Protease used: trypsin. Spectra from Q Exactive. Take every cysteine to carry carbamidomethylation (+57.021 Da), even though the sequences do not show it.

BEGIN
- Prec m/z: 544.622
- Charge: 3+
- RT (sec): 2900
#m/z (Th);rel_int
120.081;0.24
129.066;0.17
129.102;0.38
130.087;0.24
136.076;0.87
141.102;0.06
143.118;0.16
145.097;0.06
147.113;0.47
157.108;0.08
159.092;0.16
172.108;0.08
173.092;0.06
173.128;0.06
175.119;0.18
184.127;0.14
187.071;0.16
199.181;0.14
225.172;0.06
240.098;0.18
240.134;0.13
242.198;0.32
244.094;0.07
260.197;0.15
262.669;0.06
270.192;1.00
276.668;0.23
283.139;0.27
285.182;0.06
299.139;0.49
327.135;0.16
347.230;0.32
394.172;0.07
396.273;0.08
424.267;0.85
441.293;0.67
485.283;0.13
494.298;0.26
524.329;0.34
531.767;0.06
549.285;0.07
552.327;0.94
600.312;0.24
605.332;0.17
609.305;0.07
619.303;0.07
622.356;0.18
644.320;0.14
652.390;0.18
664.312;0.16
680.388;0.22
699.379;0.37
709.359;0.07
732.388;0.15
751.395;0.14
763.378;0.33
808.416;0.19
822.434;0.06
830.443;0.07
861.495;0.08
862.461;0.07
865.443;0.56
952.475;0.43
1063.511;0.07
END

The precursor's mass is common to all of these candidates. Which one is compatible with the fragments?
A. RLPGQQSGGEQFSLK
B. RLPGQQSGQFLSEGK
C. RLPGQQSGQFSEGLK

Answer: A
Matched b and y ions per candidate: 15 for A, 10 for B and 11 for C.

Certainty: 99%
Fragment matches:
mz,ion
120.081,F immonium
129.102,y1-H2O
130.087,y1-NH3
147.113,y1
175.119,b3-H2O++
184.127,b3++
187.071,int GE
242.198,a2
244.094,int GGE
260.197,y2
270.192,b2
276.668,b5++
283.139,int PGQ
347.230,y3
396.273,a4
424.267,b4
494.298,y4
524.329,a5
531.767,y10-H2O++
552.327,b5
605.332,y5-NH3
622.356,y5
652.390,a6
680.388,b6
751.395,y6
808.416,y7
865.443,y8
952.475,y9
1063.511,y10-NH3